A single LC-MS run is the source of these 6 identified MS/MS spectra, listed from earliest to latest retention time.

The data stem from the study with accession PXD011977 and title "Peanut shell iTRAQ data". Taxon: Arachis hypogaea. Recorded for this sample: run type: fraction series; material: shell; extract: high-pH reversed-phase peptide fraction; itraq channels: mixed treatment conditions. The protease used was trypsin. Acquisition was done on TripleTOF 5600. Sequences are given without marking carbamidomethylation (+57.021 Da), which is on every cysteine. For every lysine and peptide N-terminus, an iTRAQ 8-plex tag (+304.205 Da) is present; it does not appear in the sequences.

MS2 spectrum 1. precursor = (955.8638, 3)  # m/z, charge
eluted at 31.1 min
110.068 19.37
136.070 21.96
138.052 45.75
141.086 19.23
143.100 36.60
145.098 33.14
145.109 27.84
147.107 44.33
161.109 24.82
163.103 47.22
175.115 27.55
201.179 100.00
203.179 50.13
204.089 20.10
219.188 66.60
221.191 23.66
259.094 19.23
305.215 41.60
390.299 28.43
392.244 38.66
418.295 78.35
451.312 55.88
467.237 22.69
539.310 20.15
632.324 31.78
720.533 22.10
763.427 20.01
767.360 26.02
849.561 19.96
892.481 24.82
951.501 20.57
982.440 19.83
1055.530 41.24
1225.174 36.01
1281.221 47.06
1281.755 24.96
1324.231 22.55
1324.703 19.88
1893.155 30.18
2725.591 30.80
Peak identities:
y1+ +K: 451.312
y4+ +EIR: 849.561
b1+ +I: 418.295
b4+ +SEE: 763.427
b5+ +E: 892.481
b6+ +Y: 1055.530
a1+: 390.299
intact tag: 305.215
Best candidate: ISEEEYVTSIKEEIRK
Posterior probability: 90%
Error: -19.8 ppm | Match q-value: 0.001

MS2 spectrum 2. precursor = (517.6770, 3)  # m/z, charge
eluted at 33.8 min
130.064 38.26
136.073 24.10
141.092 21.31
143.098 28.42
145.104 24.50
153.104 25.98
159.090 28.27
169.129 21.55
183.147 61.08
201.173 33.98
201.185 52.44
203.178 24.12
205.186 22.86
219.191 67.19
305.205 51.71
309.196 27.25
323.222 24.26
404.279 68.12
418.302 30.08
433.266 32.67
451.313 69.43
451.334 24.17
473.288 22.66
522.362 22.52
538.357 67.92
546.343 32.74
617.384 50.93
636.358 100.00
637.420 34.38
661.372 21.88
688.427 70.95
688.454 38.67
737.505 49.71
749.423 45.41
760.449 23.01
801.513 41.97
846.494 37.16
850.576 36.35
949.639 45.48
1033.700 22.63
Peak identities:
y1+ +K: 451.313
y2+ +S: 538.357
y3+ +V: 637.420
b1+ +Q: 433.266
b3+ +LA: 617.384
b4+ +A: 688.427
b5+ +L: 801.513
Best candidate: QLAALLVSK
Posterior probability: 99%
Error: +4.8 ppm | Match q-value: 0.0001

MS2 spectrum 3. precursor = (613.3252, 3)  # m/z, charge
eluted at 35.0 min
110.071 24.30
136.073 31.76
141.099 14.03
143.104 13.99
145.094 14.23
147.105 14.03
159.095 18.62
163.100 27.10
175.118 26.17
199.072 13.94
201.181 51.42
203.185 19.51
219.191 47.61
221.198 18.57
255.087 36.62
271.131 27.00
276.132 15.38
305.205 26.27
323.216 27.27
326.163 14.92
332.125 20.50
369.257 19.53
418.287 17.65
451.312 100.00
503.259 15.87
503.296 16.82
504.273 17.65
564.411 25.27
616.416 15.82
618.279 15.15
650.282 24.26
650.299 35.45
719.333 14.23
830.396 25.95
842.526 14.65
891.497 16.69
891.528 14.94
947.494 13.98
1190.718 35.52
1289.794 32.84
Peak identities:
y1+ +R: 175.118
y5+: 503.296
y8+ +FQL: 891.497
b3+ +DDD: 650.299
b5-H2O+: 830.396
Best candidate: DDDPTVFQLTIGGR
Posterior probability: 90%
Error: +0.7 ppm | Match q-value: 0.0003

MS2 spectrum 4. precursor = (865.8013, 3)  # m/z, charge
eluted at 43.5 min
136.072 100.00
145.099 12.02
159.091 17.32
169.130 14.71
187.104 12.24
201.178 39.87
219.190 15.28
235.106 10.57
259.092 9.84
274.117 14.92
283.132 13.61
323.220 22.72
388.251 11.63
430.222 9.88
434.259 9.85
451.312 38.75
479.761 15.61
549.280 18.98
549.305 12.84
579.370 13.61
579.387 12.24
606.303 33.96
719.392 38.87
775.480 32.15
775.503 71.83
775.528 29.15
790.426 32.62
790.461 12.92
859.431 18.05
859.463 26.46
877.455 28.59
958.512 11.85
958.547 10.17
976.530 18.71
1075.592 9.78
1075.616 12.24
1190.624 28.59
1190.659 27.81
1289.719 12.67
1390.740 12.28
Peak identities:
y1+ +K: 451.312
y2+ +Q: 579.370
y4+ +PV: 775.503
y4++: 388.251
b1+ +E: 434.259
b2+ +D: 549.280
b3+ +G: 606.303
b4+ +L: 719.392
b5+ +A: 790.426
b6+ +S: 877.455
b7+ +V: 976.530
b8+ +V: 1075.592
b9+ +D: 1190.624
b11+ +VT: 1390.740
y9-NH3+: 1289.719
b6-H2O+: 859.431
b7-H2O+: 958.512
Best candidate: EDGLASVVDVTTSELPVQK
Posterior probability: 99%
Error: -17.1 ppm | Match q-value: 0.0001

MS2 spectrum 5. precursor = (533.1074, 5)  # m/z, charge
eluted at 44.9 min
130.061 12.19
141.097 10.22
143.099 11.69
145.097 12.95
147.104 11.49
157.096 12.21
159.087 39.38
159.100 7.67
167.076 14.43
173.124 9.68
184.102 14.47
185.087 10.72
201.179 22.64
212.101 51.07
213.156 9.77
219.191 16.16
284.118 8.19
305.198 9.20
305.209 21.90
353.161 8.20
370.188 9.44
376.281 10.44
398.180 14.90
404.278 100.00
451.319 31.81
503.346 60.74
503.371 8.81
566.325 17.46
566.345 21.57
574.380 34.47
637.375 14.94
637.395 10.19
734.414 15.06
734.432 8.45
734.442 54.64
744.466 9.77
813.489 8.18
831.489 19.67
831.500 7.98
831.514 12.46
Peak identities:
y1+ +K: 451.319
y2+ +D: 566.345
y3+ +A: 637.375
y4+ +P: 734.432
b1+ +V: 404.278
b2+ +V: 503.346
b3+ +A: 574.380
b5-H2O+: 744.466
b6-H2O+: 831.489
a1+: 376.281
int(PNW): 398.180
intact tag: 305.209
Best candidate: VVATSSISAIIPSPNWPADK
Posterior probability: 90%
Error: +0.3 ppm | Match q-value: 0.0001 | Protein match: NAD-dependent epimerase/dehydratase domain-containing protein (Ahy_B01g051712, A0A445AMQ8)

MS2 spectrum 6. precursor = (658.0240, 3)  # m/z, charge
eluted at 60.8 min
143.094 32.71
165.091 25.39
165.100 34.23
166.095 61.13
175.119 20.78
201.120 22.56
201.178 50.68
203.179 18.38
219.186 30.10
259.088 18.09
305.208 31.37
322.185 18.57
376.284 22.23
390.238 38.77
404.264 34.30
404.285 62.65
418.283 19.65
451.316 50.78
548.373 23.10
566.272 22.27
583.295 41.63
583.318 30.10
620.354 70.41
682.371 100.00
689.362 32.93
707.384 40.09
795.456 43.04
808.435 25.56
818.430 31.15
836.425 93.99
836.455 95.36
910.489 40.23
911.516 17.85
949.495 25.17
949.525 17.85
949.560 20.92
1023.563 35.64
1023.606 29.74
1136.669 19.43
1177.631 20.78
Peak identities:
y1+ +R: 175.119
y2+ +F: 322.185
y4+ +NF: 583.295
y5+ +V: 682.371
y6+ +L: 795.456
y7+ +D: 910.489
y8+ +L: 1023.563
b1+ +V: 404.285
b3+ +TD: 620.354
b4+ +S: 707.384
b5+ +E: 836.425
b6+ +I: 949.525
b8+ +LD: 1177.631
y4-NH3+: 566.272
b5-H2O+: 818.430
a1+: 376.284
a5+: 808.435
Best candidate: VTDSEILDLVNFFR
Posterior probability: 99%
Error: -6.0 ppm | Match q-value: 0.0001